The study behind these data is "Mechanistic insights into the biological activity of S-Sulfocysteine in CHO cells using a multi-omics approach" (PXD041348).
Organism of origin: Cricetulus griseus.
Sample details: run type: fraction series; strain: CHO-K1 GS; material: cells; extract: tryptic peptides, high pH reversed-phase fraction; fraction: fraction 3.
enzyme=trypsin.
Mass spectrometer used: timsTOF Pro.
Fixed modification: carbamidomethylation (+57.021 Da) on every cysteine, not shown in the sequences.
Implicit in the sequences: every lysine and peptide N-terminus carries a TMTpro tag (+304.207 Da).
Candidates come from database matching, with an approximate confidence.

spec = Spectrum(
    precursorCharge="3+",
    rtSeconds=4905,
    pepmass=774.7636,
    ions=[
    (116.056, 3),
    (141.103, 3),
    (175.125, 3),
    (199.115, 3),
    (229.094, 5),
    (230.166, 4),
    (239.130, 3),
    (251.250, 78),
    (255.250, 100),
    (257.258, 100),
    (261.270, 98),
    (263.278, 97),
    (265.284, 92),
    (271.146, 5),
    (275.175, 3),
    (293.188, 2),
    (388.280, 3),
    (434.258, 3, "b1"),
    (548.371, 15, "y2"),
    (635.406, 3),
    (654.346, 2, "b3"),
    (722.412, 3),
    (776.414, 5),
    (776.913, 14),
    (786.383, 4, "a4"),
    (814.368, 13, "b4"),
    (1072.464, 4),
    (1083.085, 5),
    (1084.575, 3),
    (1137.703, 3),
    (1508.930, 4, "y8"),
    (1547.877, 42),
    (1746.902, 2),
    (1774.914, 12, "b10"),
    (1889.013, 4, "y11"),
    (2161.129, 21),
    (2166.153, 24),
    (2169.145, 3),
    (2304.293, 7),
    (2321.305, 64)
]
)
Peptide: EYGCPCITGKPK (good, 90%)
Mods: only the fixed ones
Chemical formula: C84[13C]21H171N19[15N]6O28S2
Precursor error: -0.2 ppm
Bond coverage: 4 of 11
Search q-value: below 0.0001
Protein match: Elongation factor G, mitochondrial (Gfm1, G3I518)
Protein's organism: Cricetulus griseus
Observed mass: 2321.269 Da